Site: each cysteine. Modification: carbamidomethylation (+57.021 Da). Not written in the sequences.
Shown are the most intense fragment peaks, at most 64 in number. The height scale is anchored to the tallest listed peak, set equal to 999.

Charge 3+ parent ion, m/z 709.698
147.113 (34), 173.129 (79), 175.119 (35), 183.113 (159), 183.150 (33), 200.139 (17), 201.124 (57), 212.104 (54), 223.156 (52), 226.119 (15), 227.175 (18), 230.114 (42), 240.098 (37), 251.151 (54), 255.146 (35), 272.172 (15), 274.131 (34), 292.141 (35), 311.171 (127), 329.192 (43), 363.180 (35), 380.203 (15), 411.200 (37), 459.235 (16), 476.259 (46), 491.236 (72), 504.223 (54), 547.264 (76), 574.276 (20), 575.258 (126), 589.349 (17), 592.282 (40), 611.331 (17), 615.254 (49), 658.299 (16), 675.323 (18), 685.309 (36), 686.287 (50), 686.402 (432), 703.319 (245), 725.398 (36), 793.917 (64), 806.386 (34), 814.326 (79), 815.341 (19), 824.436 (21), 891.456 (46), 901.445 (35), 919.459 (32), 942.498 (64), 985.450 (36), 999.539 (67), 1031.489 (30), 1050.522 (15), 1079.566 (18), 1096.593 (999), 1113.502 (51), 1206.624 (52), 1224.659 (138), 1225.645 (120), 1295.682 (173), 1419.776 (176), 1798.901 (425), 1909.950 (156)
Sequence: VTQPDGPHAQPGGAQPLFGPR - 99%
Mods: none; Calculated mass: 2126.0657 Da; Cleavages seen: 13 of 20; Neutral mass: 2126.072 Da; Order not fixed by the main ion series: V1-T2, Q3-D5, G6-H8, G13-Q15
Ion assignments:
175.119	y1 +R
272.172	y2 +P
329.192	y3 +G
476.259	y4 +F
589.349	y5 +L
686.402	y6 +P
942.498	y9 +GAQ
999.539	y10 +G
1096.593	y11 +P
1224.659	y12 +Q
1295.682	y13 +A
793.917	y16^2 +GPH
201.124	b2 +VT
1031.489	b10
1798.901	b18
255.146	y2-NH3
459.235	y4-NH3
1079.566	y11-NH3
891.456	y18-NH3^2
1909.950	y19-NH3
183.113	b2-H2O
311.171	b3-H2O
919.459	b19-H2O^2
173.129	a2
212.104	int PGG
226.119	int QP
230.114	int TQ
292.141	int GPH
363.180	int GPHA
411.200	int PGGAQ
504.223	int PDGPH
575.258	int PDGPHA

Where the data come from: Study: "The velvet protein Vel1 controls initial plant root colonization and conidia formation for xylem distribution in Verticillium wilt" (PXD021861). This sample is of Verticillium dahliae JR2 origin. The sample: strain: JR2; material: mycelium; medium: potato dextrose medium; time: 72 h growth; extract: GFP-Trap affinity pull-down. Enzyme: trypsin. The experiment used Q Exactive HF as its mass spectrometer. Fragment m/z values are singly charged equivalents where a charge could be assigned, and as recorded otherwise.